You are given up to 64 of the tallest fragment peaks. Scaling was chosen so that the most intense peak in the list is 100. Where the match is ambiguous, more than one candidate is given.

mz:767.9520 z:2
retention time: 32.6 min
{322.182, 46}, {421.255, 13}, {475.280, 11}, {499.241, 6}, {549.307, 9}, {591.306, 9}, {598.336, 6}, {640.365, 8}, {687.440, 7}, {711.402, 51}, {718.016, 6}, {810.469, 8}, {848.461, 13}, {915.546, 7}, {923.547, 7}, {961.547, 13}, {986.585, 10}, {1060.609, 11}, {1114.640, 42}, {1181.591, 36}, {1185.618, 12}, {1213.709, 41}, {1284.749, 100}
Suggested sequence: IHAVQAEVLVLASGK
Assignment confidence: 99%
Other contenders: none close
Modifications: none
Formula: C69H119N19O20
Bond coverage: 9 of 14
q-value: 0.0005
Protein: Phytyl ester synthase 1, chloroplastic (PES1, Q9ZVN2)
Location: 322-336
Ion assignments:
- b3, 322.18
- b4, 421.26
- y5, 475.28
- b5, 549.31
- y7, 687.44
- y14^2, 711.40
- b8, 848.46
- y9, 915.55
- b9, 961.55
- y10, 986.59
- b10, 1060.61
- y11, 1114.64
- y12, 1213.71
- y13, 1284.75

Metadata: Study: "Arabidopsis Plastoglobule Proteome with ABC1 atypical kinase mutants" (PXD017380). Species sampled: Arabidopsis thaliana. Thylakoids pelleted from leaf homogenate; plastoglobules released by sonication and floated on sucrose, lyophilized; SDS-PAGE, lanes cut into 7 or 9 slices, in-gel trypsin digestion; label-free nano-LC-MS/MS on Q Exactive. Sample conditions: strain: Col-0; time: 2.5 weeks growth; medium: soil, 16 hour photoperiod. Digestion protease: trypsin. Spectra were acquired on Q Exactive.